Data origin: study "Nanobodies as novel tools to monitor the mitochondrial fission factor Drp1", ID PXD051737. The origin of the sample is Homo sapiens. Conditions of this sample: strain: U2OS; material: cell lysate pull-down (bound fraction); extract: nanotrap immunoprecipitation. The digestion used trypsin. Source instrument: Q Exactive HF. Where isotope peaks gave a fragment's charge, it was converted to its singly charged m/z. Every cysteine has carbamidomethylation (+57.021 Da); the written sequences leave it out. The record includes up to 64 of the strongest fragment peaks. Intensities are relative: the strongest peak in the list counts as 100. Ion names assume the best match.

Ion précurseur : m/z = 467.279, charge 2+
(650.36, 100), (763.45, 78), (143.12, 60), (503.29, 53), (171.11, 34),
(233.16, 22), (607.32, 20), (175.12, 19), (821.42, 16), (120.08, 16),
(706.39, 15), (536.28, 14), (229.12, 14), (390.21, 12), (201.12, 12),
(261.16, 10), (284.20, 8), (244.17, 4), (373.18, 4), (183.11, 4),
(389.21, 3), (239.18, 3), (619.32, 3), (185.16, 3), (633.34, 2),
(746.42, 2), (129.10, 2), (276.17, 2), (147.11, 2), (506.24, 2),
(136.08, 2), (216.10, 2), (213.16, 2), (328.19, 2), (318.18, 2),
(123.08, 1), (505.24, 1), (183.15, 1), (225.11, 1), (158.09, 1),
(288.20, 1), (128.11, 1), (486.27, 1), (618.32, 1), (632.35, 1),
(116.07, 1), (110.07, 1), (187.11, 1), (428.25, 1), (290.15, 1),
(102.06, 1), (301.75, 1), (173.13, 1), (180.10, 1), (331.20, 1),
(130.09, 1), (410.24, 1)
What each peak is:
  120.08 imm. F
  143.12 a2
  158.09 y1-NH3
  171.11 b2
  175.12 y1
  185.16 int VI-CO
  213.16 int VI
  216.10 int NT
  233.16 int IF-CO
  261.16 int IF
  276.17 y2
  284.20 b3
  373.18 y3-NH3
  390.21 y3
  486.27 y4-NH3
  503.29 y4
  632.35 y5-H2O
  633.34 y5-NH3
  650.36 y5
  746.42 y6-NH3
  763.45 y6
Candidate sequences:
  AVIFINTR (50%)
  AVIFLNTR (50%)